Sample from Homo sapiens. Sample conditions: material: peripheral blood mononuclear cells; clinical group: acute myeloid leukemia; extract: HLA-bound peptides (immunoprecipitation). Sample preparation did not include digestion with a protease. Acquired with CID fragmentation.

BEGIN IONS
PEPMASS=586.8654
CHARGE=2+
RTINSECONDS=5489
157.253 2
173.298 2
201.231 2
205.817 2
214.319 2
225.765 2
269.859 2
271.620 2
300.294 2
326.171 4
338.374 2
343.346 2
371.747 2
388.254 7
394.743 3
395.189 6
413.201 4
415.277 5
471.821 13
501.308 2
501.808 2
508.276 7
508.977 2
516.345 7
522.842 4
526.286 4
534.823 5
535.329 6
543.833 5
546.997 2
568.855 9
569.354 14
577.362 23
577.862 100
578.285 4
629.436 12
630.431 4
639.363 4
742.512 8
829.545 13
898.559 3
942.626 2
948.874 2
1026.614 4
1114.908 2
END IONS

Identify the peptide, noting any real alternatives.
1. EITSILLKQK (prob. 0.90)
2. ETISILLKQK (prob. 0.05)
The order of two neighbouring residues is in doubt.

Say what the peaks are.
326.171 b3-H2O; 413.201 b4-H2O; 415.277 y7++; 516.345 y4; 526.286 b5-H2O; 577.862 parent-H2O++; 629.436 y5; 639.363 b6-H2O; 742.512 y6; 829.545 y7; 898.559 b8; 1026.614 b9

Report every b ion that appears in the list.
b8 and b9.

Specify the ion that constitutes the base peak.
m/z 577.862 is assigned as parent-H2O++, that is, the whole peptide after loss of water.